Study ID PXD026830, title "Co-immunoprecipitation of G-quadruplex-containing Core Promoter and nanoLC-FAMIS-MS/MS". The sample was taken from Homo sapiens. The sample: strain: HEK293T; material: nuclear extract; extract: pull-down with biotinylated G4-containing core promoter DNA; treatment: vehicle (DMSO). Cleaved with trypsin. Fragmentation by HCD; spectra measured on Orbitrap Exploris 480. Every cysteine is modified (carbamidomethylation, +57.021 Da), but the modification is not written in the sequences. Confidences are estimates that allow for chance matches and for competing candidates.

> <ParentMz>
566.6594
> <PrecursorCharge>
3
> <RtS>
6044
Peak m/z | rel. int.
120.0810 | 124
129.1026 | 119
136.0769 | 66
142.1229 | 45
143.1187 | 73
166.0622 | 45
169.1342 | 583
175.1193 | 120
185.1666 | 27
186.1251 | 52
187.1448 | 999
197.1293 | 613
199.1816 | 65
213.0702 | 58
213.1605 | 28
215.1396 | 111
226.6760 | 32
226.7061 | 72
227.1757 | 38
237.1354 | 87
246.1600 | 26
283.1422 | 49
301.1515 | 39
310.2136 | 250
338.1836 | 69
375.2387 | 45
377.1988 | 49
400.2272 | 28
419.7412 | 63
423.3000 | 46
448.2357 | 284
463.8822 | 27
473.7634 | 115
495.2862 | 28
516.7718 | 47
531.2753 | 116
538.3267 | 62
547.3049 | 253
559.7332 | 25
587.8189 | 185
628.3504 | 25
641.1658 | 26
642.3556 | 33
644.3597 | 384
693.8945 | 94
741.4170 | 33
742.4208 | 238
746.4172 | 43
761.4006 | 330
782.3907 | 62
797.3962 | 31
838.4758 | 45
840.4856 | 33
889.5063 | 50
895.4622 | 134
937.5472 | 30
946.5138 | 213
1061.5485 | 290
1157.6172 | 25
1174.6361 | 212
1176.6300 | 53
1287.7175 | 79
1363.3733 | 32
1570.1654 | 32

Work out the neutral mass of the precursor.
Applying (m/z − 1.00728) × 3 yields 1696.956 Da.

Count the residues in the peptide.
16 residues long.

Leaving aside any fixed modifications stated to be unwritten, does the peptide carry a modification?
No modifications to list.

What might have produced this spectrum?
TIPVILDGKDVVAMAR
Estimated confidence: 0.99

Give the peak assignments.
{"y(1)": 175.1193, "int(VI-CO)": 185.1666, "int(GK)": 186.1251, "a(2)": 187.1448, "b(2)-H2O": 197.1293, "int(IL-CO)": 199.1816, "int(VI)": 213.1605, "b(2)": 215.1396, "int(IL)": 227.1757, "y(2)": 246.1600, "int(DGK)": 301.1515, "int(IPV)": 310.2136, "y(3)": 377.1988, "int(IPVI)": 423.3000, "y(4)": 448.2357, "y(9)^2": 473.7634, "y(14)^3": 495.2862, "y(10)^2": 531.2753, "int(PVILD)": 538.3267, "y(5)": 547.3049, "y(11)^2": 587.8189, "y(12)^2": 644.3597, "y(13)^2": 693.8945, "y(14)^2": 742.4208, "y(7)": 761.4006, "y(8)": 889.5063, "y(9)": 946.5138, "y(10)": 1061.5485, "y(11)-NH3": 1157.6172, "y(11)": 1174.6361, "y(12)": 1287.7175}